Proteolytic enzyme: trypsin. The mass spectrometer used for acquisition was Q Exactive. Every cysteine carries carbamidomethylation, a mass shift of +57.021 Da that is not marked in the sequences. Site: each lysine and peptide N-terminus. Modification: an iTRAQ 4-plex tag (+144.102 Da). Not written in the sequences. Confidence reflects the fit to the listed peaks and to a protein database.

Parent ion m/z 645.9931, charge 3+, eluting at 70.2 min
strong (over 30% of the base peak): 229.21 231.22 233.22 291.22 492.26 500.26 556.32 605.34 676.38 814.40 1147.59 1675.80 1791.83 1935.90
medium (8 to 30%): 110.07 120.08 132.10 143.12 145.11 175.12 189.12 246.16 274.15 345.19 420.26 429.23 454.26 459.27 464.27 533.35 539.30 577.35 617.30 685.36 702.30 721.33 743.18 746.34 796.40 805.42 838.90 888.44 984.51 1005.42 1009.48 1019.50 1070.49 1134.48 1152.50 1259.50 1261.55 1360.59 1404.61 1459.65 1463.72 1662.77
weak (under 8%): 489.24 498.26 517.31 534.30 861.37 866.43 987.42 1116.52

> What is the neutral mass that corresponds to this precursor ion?
The calculation (m/z − 1.00728) × 3 returns 1934.957 Da.

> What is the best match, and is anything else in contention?
AEFLAEM(ox)GLEEPGLNR
Probability correct: 0.98
Not ruled out: none

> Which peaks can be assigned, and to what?
556.32 y5, 492.26 b3, 605.34 b4, 676.38 b5, 814.40 y7, 145.11 cleaved tag, 805.42 b6, 984.51 y9, 685.36 y6, 175.12 y1, 539.30 y5-NH3, 345.19 b2, 1009.48 b8, 464.27 a3, 459.27 y4, 577.35 a4, 796.40 y14 2+, 120.08 immonium F

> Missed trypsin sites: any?
There are none.

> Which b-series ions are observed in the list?
b2, b3, b4, b5, b6 and b8.

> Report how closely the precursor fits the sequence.
Theory gives m/z 645.9916; the error is then +2.3 ppm.

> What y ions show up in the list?
y1, y4, y5, y6, y7, y9 and y14.